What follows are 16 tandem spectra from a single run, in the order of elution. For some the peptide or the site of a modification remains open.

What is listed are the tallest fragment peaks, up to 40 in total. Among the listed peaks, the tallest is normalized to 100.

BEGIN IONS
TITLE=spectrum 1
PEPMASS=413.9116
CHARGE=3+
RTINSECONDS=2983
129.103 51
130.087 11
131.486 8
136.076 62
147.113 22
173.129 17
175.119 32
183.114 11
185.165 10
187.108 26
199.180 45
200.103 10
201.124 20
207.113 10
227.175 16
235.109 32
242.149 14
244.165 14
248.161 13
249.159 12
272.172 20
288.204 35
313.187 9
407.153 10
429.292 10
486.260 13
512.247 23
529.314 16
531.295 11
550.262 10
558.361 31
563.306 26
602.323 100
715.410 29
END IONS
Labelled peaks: -
Best candidate: unassigned
Measured neutral mass: 1238.713 Da

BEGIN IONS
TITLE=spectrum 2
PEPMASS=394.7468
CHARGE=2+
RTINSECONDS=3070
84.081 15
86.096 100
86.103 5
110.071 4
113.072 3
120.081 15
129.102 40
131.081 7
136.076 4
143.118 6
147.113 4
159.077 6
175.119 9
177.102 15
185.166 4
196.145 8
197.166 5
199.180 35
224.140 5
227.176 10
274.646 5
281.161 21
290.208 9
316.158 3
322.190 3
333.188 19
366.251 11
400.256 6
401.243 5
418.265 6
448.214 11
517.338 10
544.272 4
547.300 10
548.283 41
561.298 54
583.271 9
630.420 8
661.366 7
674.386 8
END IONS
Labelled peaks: -
Best candidate: no reliable match
Measured neutral mass: 787.479 Da

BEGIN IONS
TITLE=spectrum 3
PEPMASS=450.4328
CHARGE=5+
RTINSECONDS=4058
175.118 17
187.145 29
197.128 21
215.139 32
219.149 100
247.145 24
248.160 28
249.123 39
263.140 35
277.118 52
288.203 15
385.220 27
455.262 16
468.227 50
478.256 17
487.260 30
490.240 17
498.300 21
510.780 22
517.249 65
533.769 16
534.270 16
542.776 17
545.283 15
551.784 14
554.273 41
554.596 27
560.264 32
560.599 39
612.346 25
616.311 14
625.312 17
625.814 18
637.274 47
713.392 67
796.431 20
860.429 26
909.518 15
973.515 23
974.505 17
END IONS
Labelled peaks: -
Best candidate: no confident match
Measured neutral mass: 2247.128 Da
Part of the spectrum fits: VFELM[Oxidation]TNLHTK [z=3] - b2 247.145, y2 248.160, y3 385.220, y4 498.300, y5 612.346, y6 713.392, y7 860.429, y8 973.515

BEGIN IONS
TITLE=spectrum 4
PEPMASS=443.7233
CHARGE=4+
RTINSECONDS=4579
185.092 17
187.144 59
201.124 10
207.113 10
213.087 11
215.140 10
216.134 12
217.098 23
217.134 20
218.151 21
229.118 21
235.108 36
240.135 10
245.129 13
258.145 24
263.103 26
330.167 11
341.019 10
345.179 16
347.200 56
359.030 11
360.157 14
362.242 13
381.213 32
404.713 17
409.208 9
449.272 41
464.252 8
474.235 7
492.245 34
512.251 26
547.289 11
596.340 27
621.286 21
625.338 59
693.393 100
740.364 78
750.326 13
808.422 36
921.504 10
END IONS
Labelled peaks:
185.092	internal DP-CO
187.144	internal TL-CO
201.124	internal LD-CO
207.113	internal SF-CO
213.087	internal DP
215.140	internal TL
216.134	y4-H2O^2
217.098	internal SF-H2O
217.134	internal PF-CO
229.118	internal LD
235.108	internal SF
240.135	b2-H2O
245.129	internal PF
258.145	b2
330.167	internal TLD
345.179	b3
347.200	y6^2
360.157	internal DPF
362.242	y3
404.713	y7^2
449.272	y4
464.252	a4
474.235	b4-H2O
492.245	b4
547.289	internal PFSSK
596.340	y5
621.286	b5
693.393	y6
750.326	b6
808.422	y7
921.504	y8
Best candidate: KESFEETLDPFSSKK
ID confidence: 0.99
Calculated monoisotopic mass: 1770.8676 Da
Explained intensity: 72%
Measured neutral mass: 1770.864 Da

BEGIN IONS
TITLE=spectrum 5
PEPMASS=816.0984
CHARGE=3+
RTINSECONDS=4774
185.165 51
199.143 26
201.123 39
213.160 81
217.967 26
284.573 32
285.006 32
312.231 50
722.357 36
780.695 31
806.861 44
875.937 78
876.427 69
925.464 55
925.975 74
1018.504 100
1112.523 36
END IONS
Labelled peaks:
185.165	a2
199.143	internal VV
201.123	internal VT
213.160	b2
312.231	b3
875.937	y17^2
925.464	y18^2
1018.504	y19^2
Best candidate: IVVVWVGTNNHSHTAEQVTGGIK
ID confidence: 0.60
Measured neutral mass: 2445.273 Da

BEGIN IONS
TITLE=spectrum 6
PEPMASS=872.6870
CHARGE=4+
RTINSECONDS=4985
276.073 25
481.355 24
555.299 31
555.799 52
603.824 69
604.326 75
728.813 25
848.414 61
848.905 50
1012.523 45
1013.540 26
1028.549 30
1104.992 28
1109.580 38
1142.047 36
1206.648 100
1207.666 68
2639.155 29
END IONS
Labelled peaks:
555.299	y10^2
603.824	y11^2
604.326	y11^2 13C
848.414	b14^2
1012.523	y9
1109.580	y10
1206.648	y11
Best candidate: HIRQEEKEEVTMNAPMTSVAPPPSVLSQEPR
ID confidence: 0.60
Measured neutral mass: 3486.719 Da

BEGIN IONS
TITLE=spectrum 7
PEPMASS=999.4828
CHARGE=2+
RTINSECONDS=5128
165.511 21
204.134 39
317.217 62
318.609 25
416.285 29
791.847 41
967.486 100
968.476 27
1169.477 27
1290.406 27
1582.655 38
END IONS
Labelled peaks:
204.134	y2
317.217	y3
416.285	y4
791.847	b14^2
967.486	prec-CH4SO^2
1169.477	b10
1582.655	b14
Best candidate: SRSDVTM[Oxidation]NFDVENAVLGK
ID confidence: 0.60
Measured neutral mass: 1996.951 Da

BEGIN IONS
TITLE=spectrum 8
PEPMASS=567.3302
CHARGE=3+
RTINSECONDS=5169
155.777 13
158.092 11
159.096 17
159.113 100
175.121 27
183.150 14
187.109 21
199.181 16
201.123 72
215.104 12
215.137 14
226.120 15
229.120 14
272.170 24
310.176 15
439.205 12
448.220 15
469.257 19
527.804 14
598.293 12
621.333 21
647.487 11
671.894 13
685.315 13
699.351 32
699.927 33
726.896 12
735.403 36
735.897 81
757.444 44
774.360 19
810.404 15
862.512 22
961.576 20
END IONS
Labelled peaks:
159.113	a2
187.109	b2
310.176	y2
699.927	y12^2
757.444	y13^2
862.512	y7
Best candidate: SVDGPIRLPIVDKYK
ID confidence: 0.80
Measured neutral mass: 1698.969 Da

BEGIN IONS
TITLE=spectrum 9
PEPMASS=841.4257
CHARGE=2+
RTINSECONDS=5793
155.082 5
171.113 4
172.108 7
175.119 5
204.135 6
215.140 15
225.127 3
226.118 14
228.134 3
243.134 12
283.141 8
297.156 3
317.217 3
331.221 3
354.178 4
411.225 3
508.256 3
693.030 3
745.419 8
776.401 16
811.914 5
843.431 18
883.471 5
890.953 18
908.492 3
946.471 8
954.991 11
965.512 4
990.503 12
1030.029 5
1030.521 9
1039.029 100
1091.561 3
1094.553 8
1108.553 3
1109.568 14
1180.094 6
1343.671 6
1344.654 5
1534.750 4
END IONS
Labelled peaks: -
Best candidate: unknown
Measured neutral mass: 1680.837 Da

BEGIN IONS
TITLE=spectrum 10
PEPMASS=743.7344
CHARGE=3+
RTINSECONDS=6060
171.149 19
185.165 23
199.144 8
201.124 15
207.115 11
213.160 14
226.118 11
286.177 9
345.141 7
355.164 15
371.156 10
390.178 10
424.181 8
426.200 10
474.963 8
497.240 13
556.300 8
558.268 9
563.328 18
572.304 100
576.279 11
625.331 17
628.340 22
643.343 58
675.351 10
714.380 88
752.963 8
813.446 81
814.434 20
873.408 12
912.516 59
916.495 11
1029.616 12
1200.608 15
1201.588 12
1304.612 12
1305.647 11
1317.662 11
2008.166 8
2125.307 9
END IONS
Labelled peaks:
171.149	internal VV-CO
199.144	internal VV
201.124	y2-NH3
226.118	internal PQ
286.177	internal SVV
355.164	internal PQE
390.178	b4
426.200	internal APQE
558.268	b6-H2O
572.304	y5
576.279	b6
625.331	y6-H2O
643.343	y6
675.351	b7
714.380	y7
813.446	y8
912.516	y9
916.495	b9
1200.608	b13-H2O
1201.588	b13-NH3
Best candidate: GFGQSVVQLGGTSVVVAAPQEAK
ID confidence: 0.90
Calculated monoisotopic mass: 2228.1801 Da
Explained intensity: 70%
Measured neutral mass: 2228.181 Da

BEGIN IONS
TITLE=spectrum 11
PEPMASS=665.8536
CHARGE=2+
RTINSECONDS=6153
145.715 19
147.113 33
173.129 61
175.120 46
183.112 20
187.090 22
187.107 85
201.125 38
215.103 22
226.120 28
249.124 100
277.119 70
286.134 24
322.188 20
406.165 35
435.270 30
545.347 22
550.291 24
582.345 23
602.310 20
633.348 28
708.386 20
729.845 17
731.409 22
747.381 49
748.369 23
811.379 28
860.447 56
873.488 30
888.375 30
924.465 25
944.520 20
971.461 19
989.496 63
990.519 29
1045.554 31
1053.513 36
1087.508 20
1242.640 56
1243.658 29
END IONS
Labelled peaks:
147.113	y1
187.107	a2
215.103	b2
286.134	b3
550.291	y10-NH3^2
873.488	y7
944.520	y8
1045.554	y9
Best candidate: DVATALDFLHTK
ID confidence: 0.90
Calculated monoisotopic mass: 1329.6929 Da
Explained intensity: 20%
Measured neutral mass: 1329.693 Da

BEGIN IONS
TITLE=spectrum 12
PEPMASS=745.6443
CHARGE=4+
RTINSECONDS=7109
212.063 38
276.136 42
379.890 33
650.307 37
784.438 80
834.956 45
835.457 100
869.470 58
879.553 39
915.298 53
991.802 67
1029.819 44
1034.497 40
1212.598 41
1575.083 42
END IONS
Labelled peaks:
784.438	y13^2
834.956	y14^2
869.470	b8
1212.598	b11
Best candidate: IPSTLEVEVEDVTASSQHIHFFKPLR
ID confidence: 0.60
Measured neutral mass: 2978.548 Da

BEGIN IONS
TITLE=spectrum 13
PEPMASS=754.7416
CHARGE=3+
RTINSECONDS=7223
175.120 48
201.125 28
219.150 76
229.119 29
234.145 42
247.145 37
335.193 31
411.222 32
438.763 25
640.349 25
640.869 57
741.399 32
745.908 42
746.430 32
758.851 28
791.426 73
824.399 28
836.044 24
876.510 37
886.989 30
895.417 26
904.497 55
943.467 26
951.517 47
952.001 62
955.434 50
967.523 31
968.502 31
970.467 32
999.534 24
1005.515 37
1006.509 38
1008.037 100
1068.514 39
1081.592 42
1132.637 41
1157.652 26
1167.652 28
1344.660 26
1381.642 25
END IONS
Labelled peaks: -
Best candidate: unidentified
Measured neutral mass: 2261.203 Da

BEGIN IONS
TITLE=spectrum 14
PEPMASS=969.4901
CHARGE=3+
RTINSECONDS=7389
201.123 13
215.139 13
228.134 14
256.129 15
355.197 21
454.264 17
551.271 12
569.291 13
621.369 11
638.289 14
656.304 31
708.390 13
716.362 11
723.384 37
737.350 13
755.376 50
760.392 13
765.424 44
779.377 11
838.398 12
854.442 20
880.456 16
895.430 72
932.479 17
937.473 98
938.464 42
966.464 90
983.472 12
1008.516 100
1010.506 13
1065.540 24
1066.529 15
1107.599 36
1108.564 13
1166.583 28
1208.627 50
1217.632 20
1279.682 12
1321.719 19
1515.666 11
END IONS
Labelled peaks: -
Best candidate: none found
Measured neutral mass: 2905.448 Da

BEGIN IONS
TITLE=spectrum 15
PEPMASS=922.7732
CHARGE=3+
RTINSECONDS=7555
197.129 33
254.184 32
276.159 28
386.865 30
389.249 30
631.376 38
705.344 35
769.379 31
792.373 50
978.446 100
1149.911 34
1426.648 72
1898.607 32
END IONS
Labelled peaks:
197.129	internal PV
705.344	y5
792.373	y6
978.446	y7
1426.648	y11
Best candidate: M[Oxidation]NFYVLPVFNVDGYIWSWTQDR
ID confidence: 0.60
Measured neutral mass: 2765.298 Da

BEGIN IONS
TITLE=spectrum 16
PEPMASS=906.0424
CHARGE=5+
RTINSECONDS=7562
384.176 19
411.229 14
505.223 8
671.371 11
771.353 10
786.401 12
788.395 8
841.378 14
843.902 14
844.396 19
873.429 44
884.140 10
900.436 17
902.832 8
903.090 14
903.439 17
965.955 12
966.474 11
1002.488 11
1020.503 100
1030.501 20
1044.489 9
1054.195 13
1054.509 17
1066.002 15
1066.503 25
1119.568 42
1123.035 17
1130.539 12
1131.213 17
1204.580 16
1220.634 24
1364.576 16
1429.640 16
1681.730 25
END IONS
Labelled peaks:
411.229	y3
505.223	b4
671.371	y5
786.401	y6
843.902	b15^2
873.429	y7
900.436	b16^2
965.955	b17^2
1002.488	y8-H2O
1020.503	y8
1066.002	b19^2
1066.503	b19^2 13C
1119.568	y9
1220.634	y10
1429.640	b13
Best candidate: HFGYTSYSVSNSVKEIMAEIYKNGPVEGAFTVFSDFLTYK
ID confidence: 0.90
Calculated monoisotopic mass: 4525.1828 Da
Explained intensity: 56%
Measured neutral mass: 4525.176 Da

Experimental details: Organism(s): Mus musculus. The sample was digested using trypsin. For these measurements the instrument was Orbitrap Exploris 480 and fragmentation was done by HCD.